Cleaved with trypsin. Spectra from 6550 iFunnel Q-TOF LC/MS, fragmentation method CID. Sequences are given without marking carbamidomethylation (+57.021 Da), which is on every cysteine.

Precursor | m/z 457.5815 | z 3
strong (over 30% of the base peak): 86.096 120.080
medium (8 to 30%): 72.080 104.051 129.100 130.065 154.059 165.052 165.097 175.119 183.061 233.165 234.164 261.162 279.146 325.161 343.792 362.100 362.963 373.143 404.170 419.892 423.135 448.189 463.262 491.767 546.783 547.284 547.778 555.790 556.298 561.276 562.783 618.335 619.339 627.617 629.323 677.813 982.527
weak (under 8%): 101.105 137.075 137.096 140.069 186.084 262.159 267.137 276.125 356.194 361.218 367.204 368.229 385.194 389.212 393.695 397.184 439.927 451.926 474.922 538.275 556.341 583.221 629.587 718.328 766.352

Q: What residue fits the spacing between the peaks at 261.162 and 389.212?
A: They sit 128.050 apart, and that matches glutamine (Q) (residue mass 128.059).

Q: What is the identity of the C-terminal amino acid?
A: Arginine, i.e. R.

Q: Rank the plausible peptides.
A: IFQGVAHGWTVR, confident

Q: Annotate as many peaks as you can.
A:
m/z 175.119: y(1)+
m/z 618.335: y(5)+
m/z 463.262: y(8)++
m/z 982.527: y(9)+
m/z 491.767: y(9)++
m/z 555.790: y(10)++
m/z 629.323: y(11)++
m/z 261.162: b(2)+
m/z 389.212: b(3)+
m/z 546.783: y(10)-H2O++
m/z 547.284: y(10)-NH3++
m/z 233.165: a(2)+
m/z 361.218: a(3)+
m/z 356.194: internal QGVA
m/z 72.080: imm V
m/z 86.096: imm L/I
m/z 120.080: imm F

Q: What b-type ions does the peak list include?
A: b2 and b3.

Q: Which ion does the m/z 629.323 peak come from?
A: For m/z 629.323, the assignment is y(11)++: the last 11 residues (FQGVAHGWTVR), charge 2+.